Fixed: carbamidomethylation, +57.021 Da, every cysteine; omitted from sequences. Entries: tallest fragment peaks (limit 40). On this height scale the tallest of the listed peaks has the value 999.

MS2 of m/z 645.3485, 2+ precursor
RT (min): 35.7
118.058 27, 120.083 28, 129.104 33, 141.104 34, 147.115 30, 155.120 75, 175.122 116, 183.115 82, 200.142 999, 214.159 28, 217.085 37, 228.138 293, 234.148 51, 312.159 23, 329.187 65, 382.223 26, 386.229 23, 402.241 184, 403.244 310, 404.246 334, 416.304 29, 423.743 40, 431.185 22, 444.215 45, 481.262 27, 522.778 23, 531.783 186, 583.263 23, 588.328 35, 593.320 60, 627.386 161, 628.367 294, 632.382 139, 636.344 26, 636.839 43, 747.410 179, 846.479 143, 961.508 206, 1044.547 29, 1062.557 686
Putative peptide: NITDVDSEIKR
Confidence in the match: 99%
Calculated monoisotopic mass: 1288.6623 Da
Mass error: +15.6 ppm
Explained intensity: 65%
Backbone bonds with an ion: 8 of 10
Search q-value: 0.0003
Precursor neutral mass: 1288.682 Da
Residues whose order the peaks leave open: S7-E8, I9-K10
Fragment assignments: 175.12 -> y1; 200.14 -> a2; 217.09 -> int. TD; 228.14 -> b2; 312.16 -> b3-NH3; 329.19 -> b3; 416.30 -> y3; 423.74 -> y7^2; 431.19 -> int. TDVD; 444.22 -> b4; 481.26 -> y8^2; 522.78 -> y9-H2O^2; 531.78 -> y9^2; 588.33 -> y10^2; 632.38 -> y5; 636.34 -> prec-H2O^2; 636.84 -> prec-NH3^2; 747.41 -> y6; 846.48 -> y7; 961.51 -> y8; 1044.55 -> y9-H2O; 1062.56 -> y9

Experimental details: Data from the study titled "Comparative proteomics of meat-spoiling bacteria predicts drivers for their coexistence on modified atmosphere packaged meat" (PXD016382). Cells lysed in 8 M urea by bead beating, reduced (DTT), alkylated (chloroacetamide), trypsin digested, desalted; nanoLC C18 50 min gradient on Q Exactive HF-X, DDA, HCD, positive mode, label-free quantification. Sample details: material: bacterial cells; medium: meat simulation medium; time: exponential growth phase. Protein digestion was performed with trypsin. MS/MS on Q Exactive HF-X, fragmentation by HCD.